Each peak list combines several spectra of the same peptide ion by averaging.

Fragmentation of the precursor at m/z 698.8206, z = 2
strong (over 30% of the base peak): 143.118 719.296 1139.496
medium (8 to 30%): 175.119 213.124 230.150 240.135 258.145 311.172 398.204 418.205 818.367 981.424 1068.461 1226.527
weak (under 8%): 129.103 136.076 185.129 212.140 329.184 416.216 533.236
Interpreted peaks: 175.119 is y1 +R, 418.205 is y3 +NE, 533.236 is y4 +D, 719.296 is y6 +GE, 818.367 is y7 +V, 981.424 is y8 +Y, 1068.461 is y9 +S, 1139.496 is y10 +A, 1226.527 is y11 +S, 258.145 is b2 +(cam)-LS, 329.184 is b3 +A, 416.216 is b4 +S, 240.135 is b2-18, 311.172 is b3-18, 398.204 is b4-18, 143.118 is a1, 230.150 is a2, 136.076 is immonium Y
Best candidate: (cam)-LSASYVGEDNER
Reliability: high, 99%
PTMs: carbamidomethylation on the N-terminus
Chemical formula: C57H89N17O24
Calculated monoisotopic mass: 1395.6266 Da
Share of listed intensity explained: 93%
Bond coverage: 9 of 11
Source protein: Threonine--tRNA ligase (thrS, P0A8M3)
Position in protein: 493-504
Protein's organism: Escherichia coli
Residues the ladder does not order: G7-E8, N10-E11

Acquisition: Taxonomy: Escherichia coli. The fragments were produced by HCD.